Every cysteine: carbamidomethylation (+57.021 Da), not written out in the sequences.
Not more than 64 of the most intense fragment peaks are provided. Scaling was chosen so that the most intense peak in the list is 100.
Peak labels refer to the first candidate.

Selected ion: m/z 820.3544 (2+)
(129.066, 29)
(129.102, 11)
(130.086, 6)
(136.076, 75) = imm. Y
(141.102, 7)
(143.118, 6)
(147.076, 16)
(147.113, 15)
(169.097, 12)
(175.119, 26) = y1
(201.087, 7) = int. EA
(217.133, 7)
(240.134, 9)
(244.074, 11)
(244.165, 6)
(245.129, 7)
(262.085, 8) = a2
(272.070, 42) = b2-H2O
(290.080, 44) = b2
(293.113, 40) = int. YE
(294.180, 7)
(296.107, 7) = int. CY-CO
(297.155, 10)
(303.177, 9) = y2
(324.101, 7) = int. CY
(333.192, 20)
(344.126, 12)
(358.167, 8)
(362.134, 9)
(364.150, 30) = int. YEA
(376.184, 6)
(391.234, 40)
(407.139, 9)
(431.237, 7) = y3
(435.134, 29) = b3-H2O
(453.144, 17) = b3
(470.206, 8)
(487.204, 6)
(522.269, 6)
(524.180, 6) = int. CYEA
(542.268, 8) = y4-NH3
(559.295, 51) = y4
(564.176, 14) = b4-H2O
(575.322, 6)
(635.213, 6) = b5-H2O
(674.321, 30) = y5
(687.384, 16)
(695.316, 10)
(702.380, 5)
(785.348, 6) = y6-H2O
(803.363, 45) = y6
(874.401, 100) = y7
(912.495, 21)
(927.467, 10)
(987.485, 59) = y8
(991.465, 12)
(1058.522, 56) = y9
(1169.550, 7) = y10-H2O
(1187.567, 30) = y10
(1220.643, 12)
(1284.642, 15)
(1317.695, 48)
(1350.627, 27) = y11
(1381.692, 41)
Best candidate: ECYEALAEDQQQR (confident, 99%)
Mods: only the fixed ones
Formula: C66H102N20O27S
Mass error: -0.1 ppm
Share of listed intensity explained: 62%
Backbone bonds with an ion: 11 of 12
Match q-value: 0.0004
Observed mass: 1638.694 Da
Residues the ladder does not order: E1-C2

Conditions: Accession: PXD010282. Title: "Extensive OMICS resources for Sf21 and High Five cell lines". Species in the dataset: Spodoptera frugiperda and Trichoplusia ni. Digestion: trypsin. These are deconvoluted peaks, so an ion of higher charge, the precursor included, can appear at its 1+ m/z.